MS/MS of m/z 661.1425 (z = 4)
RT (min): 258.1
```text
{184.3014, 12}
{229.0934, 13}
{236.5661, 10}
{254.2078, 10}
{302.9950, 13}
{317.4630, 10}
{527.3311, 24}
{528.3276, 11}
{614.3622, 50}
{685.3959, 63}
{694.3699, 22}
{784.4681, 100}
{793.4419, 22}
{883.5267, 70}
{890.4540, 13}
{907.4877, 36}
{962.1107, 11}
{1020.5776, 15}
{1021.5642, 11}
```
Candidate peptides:
#1 SPPAEVLVNIIAVLNNLVVASPIAAR picked at isotope +1 [85%]
#2 something unlisted [15%]
PTMs: none
Molecular formula: C120H206N32O34
Bond coverage: 9 of 25
From protein: Plakophilin-3 (PKP3, Q9Y446)
Location: 712-737
Observed mass: 2640.541 Da (M+1 peak)
Order taken from the database: S1-L7, I11-L17, P22-R26
Annotated peaks:
mz,ion
229.0934,NN internal
527.3311,y5
614.3622,y6
685.3959,y7
694.3699,b7
784.4681,y8
793.4419,b8
883.5267,y9
890.4540,b9-NH3
907.4877,b9
1020.5776,b10

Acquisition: Source organism: Homo sapiens. Sample details: material: cell line; strain: OVCAR3. Enzyme: trypsin. The peptide ions were fragmented by HCD.